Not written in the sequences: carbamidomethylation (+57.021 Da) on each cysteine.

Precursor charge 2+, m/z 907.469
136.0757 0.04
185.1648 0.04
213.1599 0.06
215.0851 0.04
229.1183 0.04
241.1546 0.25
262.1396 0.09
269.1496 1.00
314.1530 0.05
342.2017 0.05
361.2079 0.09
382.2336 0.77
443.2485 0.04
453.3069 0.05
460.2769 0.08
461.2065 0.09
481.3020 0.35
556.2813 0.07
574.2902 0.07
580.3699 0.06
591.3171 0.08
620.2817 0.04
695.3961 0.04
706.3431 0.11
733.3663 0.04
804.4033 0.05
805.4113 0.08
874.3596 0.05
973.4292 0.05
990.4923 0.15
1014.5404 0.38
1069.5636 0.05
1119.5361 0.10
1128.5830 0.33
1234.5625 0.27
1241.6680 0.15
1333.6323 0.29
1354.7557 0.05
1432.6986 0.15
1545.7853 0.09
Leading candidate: (+26)-IEIVVDEGQVDMVVDK, 0.90
PTMs: an acetaldehyde adduct on the N-terminus; Monoisotopic mass: 1812.9179 Da; Intensity explained: 74%; Bond coverage: 12 of 15; Source protein: Nitrogen regulatory protein P-II (glnB, Q55247); Position in protein: 61-76; Species: Synechocystis sp.; Observed mass: 1812.923 Da
Matched peaks: 262.1396 is y2; 361.2079 is y3; 460.2769 is y4; 591.3171 is y5; 706.3431 is y6; 805.4113 is y7; 990.4923 is y9; 1119.5361 is y10; 1234.5625 is y11; 1333.6323 is y12; 1432.6986 is y13; 1545.7853 is y14; 269.1496 is b2; 382.2336 is b3; 481.3020 is b4; 580.3699 is b5; 695.3961 is b6; 443.2485 is y4-NH3; 574.2902 is y5-NH3; 241.1546 is a2; 453.3069 is a4; 185.1648 is internal-IV-CO; 213.1599 is internal-IV; 342.2017 is internal-EIV

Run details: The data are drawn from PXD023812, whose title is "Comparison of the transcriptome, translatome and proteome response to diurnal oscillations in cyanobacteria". Organism(s): Synechocystis sp. PCC 6803 substr. GT-I. Conditions of this sample: strain: PCC 6803 substrain GT-I; material: cells; medium: BG-11; setting: turbidostat photobioreactor, artificial day-night light regime, 7% CO2. Proteolysis: trypsin. Instrument: Q Exactive HF, HCD.